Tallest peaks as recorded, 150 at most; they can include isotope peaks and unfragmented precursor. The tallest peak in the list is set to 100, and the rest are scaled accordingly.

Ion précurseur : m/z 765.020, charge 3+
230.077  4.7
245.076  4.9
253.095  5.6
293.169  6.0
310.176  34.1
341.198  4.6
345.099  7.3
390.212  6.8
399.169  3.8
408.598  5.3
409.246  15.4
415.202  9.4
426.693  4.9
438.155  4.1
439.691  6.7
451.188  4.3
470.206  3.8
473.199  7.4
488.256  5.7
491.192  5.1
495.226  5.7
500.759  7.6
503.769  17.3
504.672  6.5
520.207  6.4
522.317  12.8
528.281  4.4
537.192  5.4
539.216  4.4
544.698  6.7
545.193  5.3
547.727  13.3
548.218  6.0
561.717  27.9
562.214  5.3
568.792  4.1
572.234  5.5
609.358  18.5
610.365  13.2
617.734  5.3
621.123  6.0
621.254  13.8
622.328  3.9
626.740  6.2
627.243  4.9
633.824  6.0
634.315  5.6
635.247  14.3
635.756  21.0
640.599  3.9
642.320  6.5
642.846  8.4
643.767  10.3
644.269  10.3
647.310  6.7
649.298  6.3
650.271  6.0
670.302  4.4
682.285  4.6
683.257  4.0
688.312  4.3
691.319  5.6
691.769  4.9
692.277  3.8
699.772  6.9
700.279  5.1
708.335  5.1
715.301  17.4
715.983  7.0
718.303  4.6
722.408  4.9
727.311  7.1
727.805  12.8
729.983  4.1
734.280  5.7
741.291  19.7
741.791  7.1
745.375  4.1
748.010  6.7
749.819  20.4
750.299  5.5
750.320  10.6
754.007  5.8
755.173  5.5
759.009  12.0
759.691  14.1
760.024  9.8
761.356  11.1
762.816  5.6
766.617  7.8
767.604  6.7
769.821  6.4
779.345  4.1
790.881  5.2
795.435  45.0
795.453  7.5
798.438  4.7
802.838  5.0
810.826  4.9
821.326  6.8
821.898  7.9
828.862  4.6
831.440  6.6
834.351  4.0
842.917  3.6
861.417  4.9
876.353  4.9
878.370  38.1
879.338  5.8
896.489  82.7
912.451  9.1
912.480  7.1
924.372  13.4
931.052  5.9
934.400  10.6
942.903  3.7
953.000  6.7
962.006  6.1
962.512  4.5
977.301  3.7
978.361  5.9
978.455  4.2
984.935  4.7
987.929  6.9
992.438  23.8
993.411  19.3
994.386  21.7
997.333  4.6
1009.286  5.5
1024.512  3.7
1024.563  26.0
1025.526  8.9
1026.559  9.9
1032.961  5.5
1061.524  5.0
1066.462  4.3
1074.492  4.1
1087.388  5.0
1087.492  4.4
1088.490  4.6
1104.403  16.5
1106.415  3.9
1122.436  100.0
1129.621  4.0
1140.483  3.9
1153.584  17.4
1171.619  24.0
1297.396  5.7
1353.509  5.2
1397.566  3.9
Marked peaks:
b2+: 230.077
internal DE: 245.076
y2+: 310.176
b3+: 345.099
y3+: 409.246
b7++: 439.691
b4+: 473.199
y8-H2O++: 503.769
internal DEFQ: 520.207
b9++: 561.717
b9++ iso1: 562.214
y5+: 609.358
y5+ iso1: 610.365
b10-NH3++: 626.740
b10-NH3++ iso1: 627.243
b10++: 635.247
y10-NH3++: 642.320
y11++: 708.335
b6+: 715.301
b12-NH3++: 741.291
b12-NH3++ iso1: 741.791
b12++: 749.819
b12++ iso1: 750.320
precursor-H2O+++: 759.009
y6+: 795.435
b7+: 878.370
y7+: 896.489
b15-NH3++: 934.400
b15++: 942.903
b16++: 992.438
y8+: 1024.563
b9-H2O+: 1104.403
b9+: 1122.436
y9-H2O+: 1153.584
y9+: 1171.619
b11+: 1397.566
Proposed peptide: DNDKQNYDEFQTWSIVYK, probability 99%
Calculated mass: 2292.0335 Da
Cleavages seen: 12 of 17
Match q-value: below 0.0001
From protein: WGR domain protein (Fjoh_4733, A5FAP3)
Residues: 296-313
Observed mass: 2292.038 Da

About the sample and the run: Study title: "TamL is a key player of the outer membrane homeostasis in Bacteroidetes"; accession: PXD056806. Sample source (organism): Flavobacterium johnsoniae. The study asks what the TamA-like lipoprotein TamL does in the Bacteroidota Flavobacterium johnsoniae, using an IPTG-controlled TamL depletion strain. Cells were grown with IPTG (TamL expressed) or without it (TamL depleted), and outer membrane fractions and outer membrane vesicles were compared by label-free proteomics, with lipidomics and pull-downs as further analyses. Sample details: medium: CYE medium. Protease: trypsin. Which instrument? timsTOF Pro.